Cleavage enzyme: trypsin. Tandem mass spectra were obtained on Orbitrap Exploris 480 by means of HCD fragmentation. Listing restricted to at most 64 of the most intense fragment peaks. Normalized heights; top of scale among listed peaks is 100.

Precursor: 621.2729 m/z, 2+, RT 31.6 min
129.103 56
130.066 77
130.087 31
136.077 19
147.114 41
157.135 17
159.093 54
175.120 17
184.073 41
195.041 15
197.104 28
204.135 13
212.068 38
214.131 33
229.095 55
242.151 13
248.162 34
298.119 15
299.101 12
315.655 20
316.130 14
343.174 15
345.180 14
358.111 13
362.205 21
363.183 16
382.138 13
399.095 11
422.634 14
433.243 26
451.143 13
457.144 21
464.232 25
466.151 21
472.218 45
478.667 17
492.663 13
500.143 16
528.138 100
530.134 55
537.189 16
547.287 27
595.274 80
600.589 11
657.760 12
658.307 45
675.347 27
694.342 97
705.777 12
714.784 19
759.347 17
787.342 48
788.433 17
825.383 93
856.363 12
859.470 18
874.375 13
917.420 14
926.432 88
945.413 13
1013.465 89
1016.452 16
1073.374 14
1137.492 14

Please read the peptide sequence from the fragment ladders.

With m/z 621.2729 and charge 2+, the precursor has a neutral mass of 1240.531 Da.

We read the y series from the C-terminus, starting from water plus a proton (19.018):
y1 175.120: +156.102 = R
y3 363.183: +188.063 = a gap that fits G + M, or S + T (order open)
y4 464.232: +101.049 = T
y5 595.274: +131.042 = M
y6 694.342: +99.068 = V
y7 825.383: +131.041 = M
y8 926.432: +101.049 = T
y9 1013.465: +87.033 = S
From: last y ion; to: whole peptide (MH+); difference: 228.07 = a gap that fits M + P, or N + N (order open)

b-ion series, N-terminus onward, starting at 1.007 (a proton):
b2 229.095: +228.088 = a gap that fits M + P, or N + N (order open)
b3 316.130: +87.035 = S

Result: [228.088 Da]STMVMT[188.063 Da]R, incomplete where a mass is shown.

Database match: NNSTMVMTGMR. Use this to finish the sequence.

The gap of 228.088 is NN, calculated 228.086.
The gap of 188.063 is GM, calculated 188.062.
Calculated mass 1240.536 Da; observed 1240.531 Da.

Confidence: confident, 99%
Matched peaks:
694.342	y6
825.383	y7
1013.465	y9
926.432	y8
595.274	y5
229.095	b2
212.068	b2-NH3
464.232	y4
175.120	y1
363.183	y3
298.119	b3-H2O
316.130	b3
299.101	b3-NH3